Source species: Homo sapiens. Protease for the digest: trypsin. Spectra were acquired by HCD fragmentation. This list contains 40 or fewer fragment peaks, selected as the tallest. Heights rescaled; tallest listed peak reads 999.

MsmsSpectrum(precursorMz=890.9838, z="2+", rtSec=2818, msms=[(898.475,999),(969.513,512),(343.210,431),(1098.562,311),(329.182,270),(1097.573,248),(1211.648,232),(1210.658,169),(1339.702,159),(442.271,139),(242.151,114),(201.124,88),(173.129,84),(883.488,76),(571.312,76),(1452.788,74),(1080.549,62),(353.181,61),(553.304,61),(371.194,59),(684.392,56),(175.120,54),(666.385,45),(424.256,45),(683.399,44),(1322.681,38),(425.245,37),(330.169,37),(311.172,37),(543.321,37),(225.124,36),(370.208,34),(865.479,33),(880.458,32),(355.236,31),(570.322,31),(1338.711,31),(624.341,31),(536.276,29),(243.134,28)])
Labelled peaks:
ion	m/z
y(1)+	175.120
y(3)+	343.210
y(5)+	543.321
y(9)+	898.475
y(10)+	969.513
y(11)+	1097.573
y(12)+	1210.658
y(14)+	1452.788
b(2)+	201.124
b(3)+	329.182
b(4)+	442.271
b(5)+	571.312
b(6)+	684.392
b(8)+	883.488
b(13)+	1339.702
y(9)-H2O+	880.458
y(11)-NH3+	1080.549
b(3)-H2O+	311.172
b(4)-H2O+	424.256
b(4)-NH3+	425.245
b(5)-H2O+	553.304
b(6)-H2O+	666.385
b(8)-H2O+	865.479
a(2)+	173.129
internal-LQ	242.151
internal-LQ[Deamidated]	243.134
internal-LQL	355.236
internal-QLQ[Deamidated]	371.194
Assignment: SLQLQ[Deamidated]LQAPSGNTVPAR (prob. 0.98)
Modifications: deamidation on Q5; Calculated monoisotopic mass: 1779.9479 Da; Matched intensity: 82%; Bonds covered: 11 of 16; Protein match: AP-1 complex subunit gamma-like 2 (AP1G2, O75843); Position in protein: 720-736; Taxon: Homo sapiens